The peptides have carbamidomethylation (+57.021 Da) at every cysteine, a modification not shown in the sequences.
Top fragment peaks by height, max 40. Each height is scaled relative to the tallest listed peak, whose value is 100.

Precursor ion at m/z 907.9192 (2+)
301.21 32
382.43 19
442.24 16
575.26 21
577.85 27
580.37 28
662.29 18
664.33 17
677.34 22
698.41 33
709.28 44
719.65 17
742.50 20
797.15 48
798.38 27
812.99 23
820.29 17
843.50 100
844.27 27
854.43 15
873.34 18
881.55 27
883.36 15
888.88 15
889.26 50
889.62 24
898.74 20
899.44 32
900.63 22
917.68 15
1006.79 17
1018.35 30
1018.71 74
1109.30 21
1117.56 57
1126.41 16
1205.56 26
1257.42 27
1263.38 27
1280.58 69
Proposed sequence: YAYHYVTNNNAQQTK, 0.99
Modified residues: none | Precursor error: -8.0 ppm | Bonds covered: 6 of 14 | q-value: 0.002 | Protein match: Sec1-like protein (AB1Y20_000015, A0AB34K790)
Peak annotations:
y5 575.26
b5 698.41
y12(2+) 709.28
b6 797.15
prec-H2O(2+) 898.74
y9 1018.71
b9-NH3 1109.30
y10 1117.56
b9 1126.41
y11 1280.58

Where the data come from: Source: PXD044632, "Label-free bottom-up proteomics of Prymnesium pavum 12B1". Origin (species): Prymnesium parvum. Bottom-up label-free proteomics of the haptophyte alga Prymnesium parvum strain 12B1, aimed at finding tryptic peptides that confirm expression of the putative giant PKZILLA polyketide synthase proteins. One cell pellet was digested and injected three times as technical replicates. The sample: strain: 12B1; material: lyophilized cell pellet; extract: tryptic peptides (urea/SDS lysate). Peptides were generated by digestion with trypsin. The fragmentation method was CID, and the measurements were made on Orbitrap Fusion. Fragment m/z values are accurate only to about 0.5.